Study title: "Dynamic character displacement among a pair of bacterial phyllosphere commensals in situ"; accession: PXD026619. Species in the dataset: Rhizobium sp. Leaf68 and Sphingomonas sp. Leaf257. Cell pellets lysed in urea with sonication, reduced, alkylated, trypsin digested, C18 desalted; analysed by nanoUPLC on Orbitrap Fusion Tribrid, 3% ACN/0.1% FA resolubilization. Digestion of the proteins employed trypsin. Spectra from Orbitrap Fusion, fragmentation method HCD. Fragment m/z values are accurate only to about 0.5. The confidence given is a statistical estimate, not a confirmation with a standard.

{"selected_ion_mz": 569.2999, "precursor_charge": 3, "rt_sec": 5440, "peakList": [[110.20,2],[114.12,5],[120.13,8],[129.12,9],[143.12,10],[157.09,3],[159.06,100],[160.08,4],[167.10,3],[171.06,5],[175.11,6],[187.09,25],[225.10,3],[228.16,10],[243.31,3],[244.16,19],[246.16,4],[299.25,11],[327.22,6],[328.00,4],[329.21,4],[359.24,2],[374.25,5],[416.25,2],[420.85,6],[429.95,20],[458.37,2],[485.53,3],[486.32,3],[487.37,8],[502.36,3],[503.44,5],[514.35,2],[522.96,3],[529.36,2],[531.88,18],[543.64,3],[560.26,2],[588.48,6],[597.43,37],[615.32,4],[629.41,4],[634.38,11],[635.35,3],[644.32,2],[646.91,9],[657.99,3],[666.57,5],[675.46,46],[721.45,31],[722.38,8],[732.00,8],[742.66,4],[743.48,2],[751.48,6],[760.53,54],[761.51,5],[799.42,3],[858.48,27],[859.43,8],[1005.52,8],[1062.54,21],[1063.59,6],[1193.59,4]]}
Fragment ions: Imm-H = 110.20; Imm-F = 120.13; y1-H2O = 157.09; a2 = 159.06; y1 = 175.11; b2 = 187.09; y2-H2O = 228.16; b3 = 244.16; y2 = 246.16; a4 = 329.21; y3 = 374.25; y7²⁺ = 429.95; y4 = 487.37; y8²⁺ = 503.44; y9²⁺ = 531.88; y10²⁺ = 597.43; y5 = 634.38; y5 13C = 635.35; b7 = 644.32; y11²⁺ = 646.91; y12²⁺ = 675.46; y6 = 721.45; y6 13C = 722.38; y13²⁺ = 732.00; y14²⁺ = 760.53; y7 = 858.48; y7 13C = 859.43; y8 = 1005.52; y9 = 1062.54; y9 13C = 1063.59; y10 = 1193.59
Best hit: SVGLGVMGFHSFLQAR (confidence 0.99)
Modifications: none
Elemental formula: C77H120N22O20S
Precursor error: +0.5 ppm
Intensity explained: 79%
Stretches of unproven order: S1-V2